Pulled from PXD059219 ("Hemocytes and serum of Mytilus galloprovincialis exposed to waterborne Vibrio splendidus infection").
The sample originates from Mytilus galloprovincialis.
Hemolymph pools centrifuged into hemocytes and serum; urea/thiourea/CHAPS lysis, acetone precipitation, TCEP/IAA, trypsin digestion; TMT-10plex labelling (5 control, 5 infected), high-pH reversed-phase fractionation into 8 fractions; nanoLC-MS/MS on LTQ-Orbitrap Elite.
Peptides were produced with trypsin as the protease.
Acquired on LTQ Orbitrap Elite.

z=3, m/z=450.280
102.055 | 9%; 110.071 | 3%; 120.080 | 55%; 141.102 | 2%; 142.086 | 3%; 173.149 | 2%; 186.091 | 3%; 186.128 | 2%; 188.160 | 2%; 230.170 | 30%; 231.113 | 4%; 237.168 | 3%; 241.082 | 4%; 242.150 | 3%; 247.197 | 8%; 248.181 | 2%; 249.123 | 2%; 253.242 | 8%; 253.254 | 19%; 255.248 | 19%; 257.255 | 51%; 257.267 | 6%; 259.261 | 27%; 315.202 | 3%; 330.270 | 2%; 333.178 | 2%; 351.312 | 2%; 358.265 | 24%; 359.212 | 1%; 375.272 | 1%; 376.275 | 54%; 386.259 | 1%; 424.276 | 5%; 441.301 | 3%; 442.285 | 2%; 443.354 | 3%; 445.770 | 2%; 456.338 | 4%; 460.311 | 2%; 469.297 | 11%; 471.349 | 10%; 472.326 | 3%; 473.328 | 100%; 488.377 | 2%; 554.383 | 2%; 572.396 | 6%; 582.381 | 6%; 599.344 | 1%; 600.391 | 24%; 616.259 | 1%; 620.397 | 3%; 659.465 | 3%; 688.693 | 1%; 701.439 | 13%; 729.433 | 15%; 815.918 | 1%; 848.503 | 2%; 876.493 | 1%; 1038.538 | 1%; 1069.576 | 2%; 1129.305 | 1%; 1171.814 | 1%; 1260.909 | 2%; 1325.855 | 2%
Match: K[TMT6plex]LEEFPK[TMT6plex]
Estimated probability: 65%
Marked peaks: 102.055 is Imm-E, 120.080 is Imm-F, 230.170 is tag ion, 237.168 is y_2++, 330.270 is a_1+, 358.265 is y_1-H2O+, 376.275 is y_1+, 443.354 is a_2+, 471.349 is b_2+, 473.328 is y_2+, 572.396 is a_3+, 582.381 is b_3-H2O+, 600.391 is b_3+, 620.397 is y_3+, 701.439 is a_4+, 729.433 is b_4+